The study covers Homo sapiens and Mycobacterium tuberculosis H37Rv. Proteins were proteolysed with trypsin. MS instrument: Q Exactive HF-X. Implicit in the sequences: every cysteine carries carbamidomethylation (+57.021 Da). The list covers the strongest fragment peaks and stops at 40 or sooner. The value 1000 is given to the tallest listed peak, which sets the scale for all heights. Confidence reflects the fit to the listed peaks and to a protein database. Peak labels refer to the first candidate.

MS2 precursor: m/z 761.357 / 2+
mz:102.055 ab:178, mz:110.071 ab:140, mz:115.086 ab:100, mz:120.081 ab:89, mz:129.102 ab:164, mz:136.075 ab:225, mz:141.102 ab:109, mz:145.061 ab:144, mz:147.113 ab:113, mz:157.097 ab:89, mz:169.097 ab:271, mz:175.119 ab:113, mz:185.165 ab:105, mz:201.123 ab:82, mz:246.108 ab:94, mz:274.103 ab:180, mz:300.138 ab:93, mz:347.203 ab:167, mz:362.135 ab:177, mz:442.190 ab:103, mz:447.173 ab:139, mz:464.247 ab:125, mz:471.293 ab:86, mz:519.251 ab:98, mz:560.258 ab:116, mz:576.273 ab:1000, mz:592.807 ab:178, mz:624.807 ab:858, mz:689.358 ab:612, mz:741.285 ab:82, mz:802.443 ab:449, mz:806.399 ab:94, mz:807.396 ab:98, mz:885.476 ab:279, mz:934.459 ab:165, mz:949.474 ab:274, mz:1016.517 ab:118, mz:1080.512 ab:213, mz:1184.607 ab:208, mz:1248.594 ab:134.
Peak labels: 175.119 [y1 +R] | 347.203 [y3 +AT] | 519.251 [y5 +GD] | 576.273 [y6 +G] | 689.358 [y7 +I] | 802.443 [y8 +L] | 949.474 [y9 +M[Oxidation]] | 1080.512 [y10 +M] | 1248.594 [y12 +PA] | 624.807 [y12(2+)] | 145.061 [b2 +SG] | 274.103 [b3 +E] | 442.190 [b5 +PA] | 885.476 [y9-CH4SO] | 1016.517 [y10-CH4SO] | 1184.607 [y12-CH4SO] | 592.807 [y12-CH4SO(2+)] | 246.108 [a3] | 141.102 [PA-CO internal] | 169.097 [PA internal] | 300.138 [PAM internal] | 447.173 [PAMM[Oxidation] internal] | 560.258 [PAMM[Oxidation]L internal] | 102.055 [immonium E]
Call: SGEPAMM[Oxidation]LIGGDATR - near certain
Elemental formula: C61H104N18O23S2
Calculated monoisotopic mass: 1520.6963 Da
Backbone bonds with an ion: 10 of 14
Source protein: Putative acetolactate synthase large subunit IlvX (ilvX, O53554)
Species: Mycobacterium tuberculosis
Precursor neutral mass: 1520.699 Da
Order taken from the database: S1-G2, P4-A5, G11-D12, A13-T14